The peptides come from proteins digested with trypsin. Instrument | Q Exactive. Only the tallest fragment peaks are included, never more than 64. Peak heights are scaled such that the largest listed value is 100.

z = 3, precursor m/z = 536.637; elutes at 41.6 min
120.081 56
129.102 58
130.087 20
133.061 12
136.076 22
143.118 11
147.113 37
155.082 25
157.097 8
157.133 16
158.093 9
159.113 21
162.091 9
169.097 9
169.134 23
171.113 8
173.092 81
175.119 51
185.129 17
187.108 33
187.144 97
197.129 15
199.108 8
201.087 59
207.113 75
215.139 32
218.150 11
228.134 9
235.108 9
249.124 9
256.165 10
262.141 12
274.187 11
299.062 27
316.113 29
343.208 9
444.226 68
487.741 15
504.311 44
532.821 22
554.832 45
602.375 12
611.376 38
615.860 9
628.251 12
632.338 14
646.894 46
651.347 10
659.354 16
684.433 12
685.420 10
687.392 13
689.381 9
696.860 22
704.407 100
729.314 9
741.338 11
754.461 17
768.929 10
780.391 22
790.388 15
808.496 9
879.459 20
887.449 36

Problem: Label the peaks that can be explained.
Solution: y1 +R 175.119; y2 +V 274.187; y8 754.461; y10^2+ +PR 504.311; y11^2+ +T 554.832; y12^2+ +L 611.376; y13^2+ +A 646.894; y14^2+ +D 704.407; y15^2+ +E 768.929; b2 +AE 201.087; b3 +D 316.113; y1-NH3 158.093; y12-H2O^2+ 602.375; a2 173.092; internal-GAV 228.134; internal-VVG 256.165

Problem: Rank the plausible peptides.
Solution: AEDALTPRPGAVVGVR - firm

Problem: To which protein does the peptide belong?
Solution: Imidazolonepropionase (hutI, Q1D4A5), residues 25 to 40.

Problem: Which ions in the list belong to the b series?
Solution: b2 and b3.